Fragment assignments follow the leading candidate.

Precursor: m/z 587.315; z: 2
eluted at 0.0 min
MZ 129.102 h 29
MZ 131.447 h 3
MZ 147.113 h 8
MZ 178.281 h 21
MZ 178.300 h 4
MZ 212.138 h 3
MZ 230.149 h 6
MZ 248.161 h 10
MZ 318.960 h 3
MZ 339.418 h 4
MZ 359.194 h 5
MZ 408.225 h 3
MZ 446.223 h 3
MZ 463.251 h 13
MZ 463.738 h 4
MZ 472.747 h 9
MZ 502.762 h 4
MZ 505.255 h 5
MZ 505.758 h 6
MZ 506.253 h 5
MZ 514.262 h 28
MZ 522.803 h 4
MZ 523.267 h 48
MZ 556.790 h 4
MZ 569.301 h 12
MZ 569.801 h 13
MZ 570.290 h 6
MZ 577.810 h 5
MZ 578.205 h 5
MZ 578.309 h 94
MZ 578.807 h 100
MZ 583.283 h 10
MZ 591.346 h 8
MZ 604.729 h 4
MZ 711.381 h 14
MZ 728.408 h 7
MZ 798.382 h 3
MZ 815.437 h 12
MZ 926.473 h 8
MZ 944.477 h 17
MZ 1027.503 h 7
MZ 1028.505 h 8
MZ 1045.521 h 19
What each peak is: 147.113 (y1); 248.161 (y2); 463.251 (y4); 591.346 (y5); 728.408 (y6); 815.437 (y7); 408.225 (y7^2); 944.477 (y8); 472.747 (y8^2); 1045.521 (y9); 523.267 (y9^2); 230.149 (b2); 359.194 (b3); 446.223 (b4); 583.283 (b5); 711.381 (b6); 926.473 (b8); 463.738 (b8^2); 1027.503 (b9); 514.262 (b9^2); 129.102 (y1-H2O); 1028.505 (y9-NH3); 212.138 (b2-H2O); 505.255 (b9-H2O^2); 578.309 (prec-H2O^2); 578.807 (prec-NH3^2)
Putative IDs: {"KTESHKSQTK": "almost certain"}
Chemical formula: C48H84N16O18
Theoretical neutral mass: 1172.6149 Da
Share of listed intensity explained: 82%
Bond coverage: 8 of 9
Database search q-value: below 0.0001
Organism: Mus musculus
Order taken from the database: S7-Q8

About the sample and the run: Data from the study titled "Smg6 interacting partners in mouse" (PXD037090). The material is from Mus musculus. Sample conditions: material: chromatoid body from testis; genotype: control (Smg6 floxed, Ngn3-Cre negative); extract: DDX4 immunoprecipitation (chromatoid body isolation). Protein digestion was performed with trypsin. Recorded with HCD fragmentation (instrument: LTQ Orbitrap Elite).